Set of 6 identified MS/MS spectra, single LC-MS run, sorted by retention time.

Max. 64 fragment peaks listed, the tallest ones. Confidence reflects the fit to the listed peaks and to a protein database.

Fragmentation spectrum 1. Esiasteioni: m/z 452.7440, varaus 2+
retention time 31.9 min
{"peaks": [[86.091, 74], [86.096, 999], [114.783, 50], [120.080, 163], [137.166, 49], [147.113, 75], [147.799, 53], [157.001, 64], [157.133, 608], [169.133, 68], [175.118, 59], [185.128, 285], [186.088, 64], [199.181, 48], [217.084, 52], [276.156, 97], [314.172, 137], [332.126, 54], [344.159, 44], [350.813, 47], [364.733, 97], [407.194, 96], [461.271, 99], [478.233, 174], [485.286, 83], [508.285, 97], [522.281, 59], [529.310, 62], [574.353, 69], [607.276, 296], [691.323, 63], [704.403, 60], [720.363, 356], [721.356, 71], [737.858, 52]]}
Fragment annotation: 147.11 = y1 +K; 276.16 = y2 +E; 407.19 = y3 +M; 478.23 = y4 +A; 607.28 = y5 +E; 720.36 = y6 +I; 185.13 = b2 +AL; 157.13 = a2; 314.17 = int IEA; 332.13 = int EAM; 86.10 = imm L/I
Possible identities:
- ALIEAMEK [99%]
PTMs: none | Precursor mass error: -0.1 ppm | Intensity explained: 66% | Cleavages seen: 6 of 7

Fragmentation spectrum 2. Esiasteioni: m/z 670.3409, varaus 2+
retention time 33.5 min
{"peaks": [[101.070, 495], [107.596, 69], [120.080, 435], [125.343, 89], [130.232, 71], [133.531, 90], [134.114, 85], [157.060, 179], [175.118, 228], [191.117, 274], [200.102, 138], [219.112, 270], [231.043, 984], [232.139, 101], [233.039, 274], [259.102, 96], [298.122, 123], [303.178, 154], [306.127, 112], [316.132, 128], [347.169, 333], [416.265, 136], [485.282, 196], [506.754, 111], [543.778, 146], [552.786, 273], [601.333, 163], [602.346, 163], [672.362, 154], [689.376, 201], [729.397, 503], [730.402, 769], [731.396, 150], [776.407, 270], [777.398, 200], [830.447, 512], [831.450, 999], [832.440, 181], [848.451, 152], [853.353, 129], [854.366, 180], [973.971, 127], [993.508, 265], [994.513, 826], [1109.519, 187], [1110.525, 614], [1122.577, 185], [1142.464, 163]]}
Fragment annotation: 175.12 = y1 +R; 232.14 = y2 +G; 303.18 = y3 +A; 416.27 = y4 +I; 601.33 = y6 +NA; 729.40 = y8 +GA; 830.45 = y9 +T; 993.51 = y10 +Y; 219.11 = b2 +FA; 347.17 = b3 +Q; 191.12 = a2; 101.07 = imm Q; 120.08 = imm F
Possible identities:
- FAQYTGANAIAGR [99%]
PTMs: none | Precursor mass error: -0.6 ppm | Intensity explained: 31% | Cleavages seen: 9 of 12

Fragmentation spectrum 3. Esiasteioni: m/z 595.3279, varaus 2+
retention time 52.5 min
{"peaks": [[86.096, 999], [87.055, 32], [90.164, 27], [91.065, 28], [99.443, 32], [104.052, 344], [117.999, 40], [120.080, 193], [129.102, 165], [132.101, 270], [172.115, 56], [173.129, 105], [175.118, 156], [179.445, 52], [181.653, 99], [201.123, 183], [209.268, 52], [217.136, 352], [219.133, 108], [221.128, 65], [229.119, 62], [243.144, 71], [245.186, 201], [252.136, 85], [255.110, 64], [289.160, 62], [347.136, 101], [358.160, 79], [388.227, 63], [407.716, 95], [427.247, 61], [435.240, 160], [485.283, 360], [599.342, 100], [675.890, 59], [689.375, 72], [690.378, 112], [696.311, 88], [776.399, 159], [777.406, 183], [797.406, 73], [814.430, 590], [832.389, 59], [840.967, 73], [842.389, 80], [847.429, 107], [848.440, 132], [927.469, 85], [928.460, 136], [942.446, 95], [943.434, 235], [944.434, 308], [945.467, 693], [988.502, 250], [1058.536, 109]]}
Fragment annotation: 132.10 = y1 +I; 245.19 = y2 +I; 690.38 = y6; 599.34 = b5; 814.43 = b7 +TN; 407.72 = b7^2+; 945.47 = b8 +M; 1058.54 = b9 +I; 797.41 = b7-NH3; 927.47 = b8-H2O; 928.46 = b8-NH3; 173.13 = int VT-CO; 201.12 = int VT; 347.14 = int TNM; 358.16 = int EEV; 86.10 = imm L/I; 87.06 = imm N; 104.05 = imm M
Possible identities:
- LKEEVTNMII [95%]
PTMs: none | Precursor mass error: -1.0 ppm | Intensity explained: 50% | Cleavages seen: 5 of 9

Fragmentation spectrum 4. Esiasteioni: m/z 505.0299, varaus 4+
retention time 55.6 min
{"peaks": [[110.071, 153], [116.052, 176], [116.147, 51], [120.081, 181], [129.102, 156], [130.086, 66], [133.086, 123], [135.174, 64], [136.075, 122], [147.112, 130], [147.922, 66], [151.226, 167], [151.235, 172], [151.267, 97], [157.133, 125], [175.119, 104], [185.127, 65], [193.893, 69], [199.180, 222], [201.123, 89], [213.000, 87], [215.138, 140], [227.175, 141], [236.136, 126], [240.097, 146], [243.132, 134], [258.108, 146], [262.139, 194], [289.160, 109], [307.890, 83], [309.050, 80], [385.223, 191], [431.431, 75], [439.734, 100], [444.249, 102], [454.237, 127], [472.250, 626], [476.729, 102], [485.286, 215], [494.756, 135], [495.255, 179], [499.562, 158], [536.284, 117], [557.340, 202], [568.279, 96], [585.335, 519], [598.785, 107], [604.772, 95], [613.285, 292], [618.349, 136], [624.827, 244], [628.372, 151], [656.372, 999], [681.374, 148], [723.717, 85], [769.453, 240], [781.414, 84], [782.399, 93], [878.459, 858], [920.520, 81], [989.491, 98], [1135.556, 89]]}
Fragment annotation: 147.11 = y1 +K; 262.14 = y2 +D; 618.35 = y5 +IKD; 781.41 = y6 +Y; 878.46 = y7 +P; 439.73 = y7^2+; 1135.56 = y9 +EQ; 568.28 = y9^2+; 624.83 = y10^2+ +L; 681.37 = y11^2+ +L; 385.22 = b3 +RLD; 472.25 = b4 +S; 585.34 = b5 +L; 656.37 = b6 +A; 769.45 = b7 +L; 129.10 = y1-H2O; 130.09 = y1-NH3; 989.49 = y8-NH3; 494.76 = y8-H2O^2+; 495.26 = y8-NH3^2+; 454.24 = b4-H2O; 557.34 = a5; 157.13 = int LA-CO; 185.13 = int LA; 199.18 = int LL-CO; 201.12 = int SL; 215.14 = int LE-CO; 227.18 = int LL; 240.10 = int EQ-H2O; 243.13 = int LE; 258.11 = int EQ; 136.08 = imm Y
Possible identities:
- RLDSLALLEQPYIKDDK [99%]
PTMs: none | Precursor mass error: +0.7 ppm | Intensity explained: 66% | Cleavages seen: 11 of 16

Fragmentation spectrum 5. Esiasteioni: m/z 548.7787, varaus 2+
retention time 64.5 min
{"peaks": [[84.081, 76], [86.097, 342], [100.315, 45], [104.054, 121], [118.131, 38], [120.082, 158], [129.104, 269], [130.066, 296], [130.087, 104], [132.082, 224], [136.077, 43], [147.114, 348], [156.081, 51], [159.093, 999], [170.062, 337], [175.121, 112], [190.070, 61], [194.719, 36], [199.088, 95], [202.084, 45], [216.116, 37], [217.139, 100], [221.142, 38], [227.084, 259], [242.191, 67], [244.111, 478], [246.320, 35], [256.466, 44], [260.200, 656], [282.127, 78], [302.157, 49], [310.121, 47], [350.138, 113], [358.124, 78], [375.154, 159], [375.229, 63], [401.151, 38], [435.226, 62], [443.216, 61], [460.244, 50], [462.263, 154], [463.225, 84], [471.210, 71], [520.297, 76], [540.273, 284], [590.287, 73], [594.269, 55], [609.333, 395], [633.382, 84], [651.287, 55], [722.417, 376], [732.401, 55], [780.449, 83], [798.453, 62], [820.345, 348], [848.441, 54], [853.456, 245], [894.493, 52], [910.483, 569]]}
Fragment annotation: 147.11 = y1 +K; 260.20 = y2 +I; 375.23 = y3 +D; 462.26 = y4 +S; 609.33 = y5 +F; 722.42 = y6 +I; 853.46 = y7 +M; 910.48 = y8 +G; 244.11 = b2 +WG; 375.15 = b3 +M; 129.10 = y1-H2O; 130.09 = y1-NH3; 242.19 = y2-H2O; 216.12 = a2; 540.27 = precursor-NH3^2+; 302.16 = int GMI; 350.14 = int FSD; 463.23 = int IFSD; 84.08 = imm K-NH3; 86.10 = imm L/I; 104.05 = imm M; 120.08 = imm F; 159.09 = imm W
Possible identities:
- WGMIFSDIK [99%]
PTMs: none | Precursor mass error: +0.5 ppm | Intensity explained: 65% | Cleavages seen: 8 of 8

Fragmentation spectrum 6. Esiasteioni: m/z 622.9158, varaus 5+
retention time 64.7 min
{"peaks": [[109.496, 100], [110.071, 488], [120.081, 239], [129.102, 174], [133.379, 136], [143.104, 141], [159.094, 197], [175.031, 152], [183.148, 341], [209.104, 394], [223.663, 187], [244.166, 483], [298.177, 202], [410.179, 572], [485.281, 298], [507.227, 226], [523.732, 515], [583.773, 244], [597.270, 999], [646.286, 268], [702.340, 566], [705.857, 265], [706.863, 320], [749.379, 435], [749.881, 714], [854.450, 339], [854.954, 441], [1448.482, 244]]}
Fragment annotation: 244.17 = y2 +PK; 705.86 = y12^2+; 749.38 = y13^2+ +S; 854.45 = y15^2+ +PI; 209.10 = b2 +AH; 410.18 = b4 +SN; 507.23 = b5 +P; 523.73 = b10^2+; 597.27 = b11^2+ +F; 702.34 = b13^2+ +PI; 129.10 = y1-H2O; 298.18 = int PLS; 110.07 = imm H; 120.08 = imm F; 749.88 = y13^2+ M+1; 854.95 = y15^2+ M+1
Possible identities:
- AHSNPLSDSHFPIPISPAHVDYSLHFPK [90%]
PTMs: none | Precursor mass error: +0.5 ppm | Intensity explained: 73% | Cleavages seen: 9 of 27

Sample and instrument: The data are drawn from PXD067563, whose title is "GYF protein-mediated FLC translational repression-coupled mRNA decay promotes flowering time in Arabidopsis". The sample was prepared from Arabidopsis thaliana. Conditions of this sample: material: seedlings; time: 1 week old; genotype: wild type; treatment: GFP-Trap pull-down; extract: GFP-Trap immunoprecipitate, on-bead digest. Digestion of the proteins employed trypsin. Recorded with HCD fragmentation (instrument: Orbitrap Eclipse).